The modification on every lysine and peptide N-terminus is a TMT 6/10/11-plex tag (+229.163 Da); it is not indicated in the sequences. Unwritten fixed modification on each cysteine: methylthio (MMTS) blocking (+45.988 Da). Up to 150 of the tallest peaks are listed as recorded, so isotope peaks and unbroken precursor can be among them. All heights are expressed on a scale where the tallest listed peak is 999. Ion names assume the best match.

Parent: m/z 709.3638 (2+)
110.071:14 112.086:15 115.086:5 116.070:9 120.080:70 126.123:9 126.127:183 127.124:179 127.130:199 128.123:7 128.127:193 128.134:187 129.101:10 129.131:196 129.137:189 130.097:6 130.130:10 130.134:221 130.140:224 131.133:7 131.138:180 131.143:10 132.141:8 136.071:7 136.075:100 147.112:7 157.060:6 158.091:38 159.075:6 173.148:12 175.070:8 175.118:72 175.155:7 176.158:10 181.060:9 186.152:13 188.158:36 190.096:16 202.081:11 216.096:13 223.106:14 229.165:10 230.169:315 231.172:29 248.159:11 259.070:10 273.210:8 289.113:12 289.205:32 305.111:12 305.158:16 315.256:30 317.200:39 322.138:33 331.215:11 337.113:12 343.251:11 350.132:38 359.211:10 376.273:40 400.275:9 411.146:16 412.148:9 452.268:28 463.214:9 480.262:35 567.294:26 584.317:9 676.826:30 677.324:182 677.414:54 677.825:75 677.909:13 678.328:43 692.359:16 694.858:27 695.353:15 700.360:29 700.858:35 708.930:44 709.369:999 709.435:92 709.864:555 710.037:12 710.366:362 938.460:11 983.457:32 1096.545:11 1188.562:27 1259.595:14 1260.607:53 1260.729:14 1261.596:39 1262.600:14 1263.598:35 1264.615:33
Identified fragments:
y1 175.118
y8 938.460
b1 317.200
b2 480.262
b3 567.294
b7 983.457
b8 1096.545
y1-NH3 158.091
y2-NH3 305.158
a1 289.205
a2 452.268
p-H2O++ 700.360
int(SSN) 289.113
Imm-R-NH3 112.086
Imm-F 120.080
Imm-Y 136.075
intact tag 230.169
reporter 126.123
reporter 126.127
reporter 127.124
reporter 127.130
reporter 128.123
reporter 128.127
reporter 128.134
reporter 129.131
reporter 129.137
reporter 130.130
reporter 130.134
reporter 130.140
reporter 131.133
reporter 131.138
reporter 131.143
reporter M+1 132.141
intact tag M+1 231.172
p-H2O++ M+1 700.858
Proposed peptide: SYSQSSNLFR (very high, 99%)
Molecular formula: C59[13C]4H97N16[15N]O20
Monoisotopic mass: 1416.7200 Da
Error: -4.9 ppm
Explained intensity: 48%
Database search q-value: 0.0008
Order not fixed by the main ion series: Q4-N7

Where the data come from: Species in the dataset: Mus musculus and Rattus norvegicus. Cleaved with trypsin. Instrument used: Q Exactive HF.